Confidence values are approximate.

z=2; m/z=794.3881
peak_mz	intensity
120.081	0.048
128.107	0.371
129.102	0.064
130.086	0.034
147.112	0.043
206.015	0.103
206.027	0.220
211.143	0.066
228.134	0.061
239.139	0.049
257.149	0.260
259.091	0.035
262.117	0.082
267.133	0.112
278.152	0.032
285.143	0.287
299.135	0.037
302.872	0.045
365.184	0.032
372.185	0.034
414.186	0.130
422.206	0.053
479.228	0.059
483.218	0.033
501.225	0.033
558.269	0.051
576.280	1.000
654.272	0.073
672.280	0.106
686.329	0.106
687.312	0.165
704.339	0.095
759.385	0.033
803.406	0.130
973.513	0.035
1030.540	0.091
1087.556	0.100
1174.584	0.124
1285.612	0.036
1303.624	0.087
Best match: (+42.01)-LEESGGGLVQPGGSMK (toss-up); or (+42.01)-IEESGGGLVQPGGSMK (long shot)
Mass alone cannot separate the I and L versions.
Measured neutral mass: 1586.762 Da
Ions assigned (best match): 147.112 is y1, 278.152 is y2, 365.184 is y3, 422.206 is y4, 479.228 is y5, 576.280 is y6, 704.339 is y7, 803.406 is y8, 973.513 is y10, 1030.540 is y11, 1087.556 is y12, 1174.584 is y13, 1303.624 is y14, 285.143 is b2, 414.186 is b3, 672.280 is b7, 129.102 is y1-H2O, 130.086 is y1-NH3, 558.269 is y6-H2O, 686.329 is y7-H2O, 687.312 is y7-NH3, 1285.612 is y14-H2O, 267.133 is b2-H2O, 654.272 is b7-H2O, 128.107 is a1, 257.149 is a2, 228.134 is internal VQ, 259.091 is internal EE, 299.135 is internal PGGS

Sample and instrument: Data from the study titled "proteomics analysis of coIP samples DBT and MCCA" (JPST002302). The specimen is from Mus musculus. The sample was digested using trypsin. Recorded with HCD fragmentation (instrument: Q Exactive).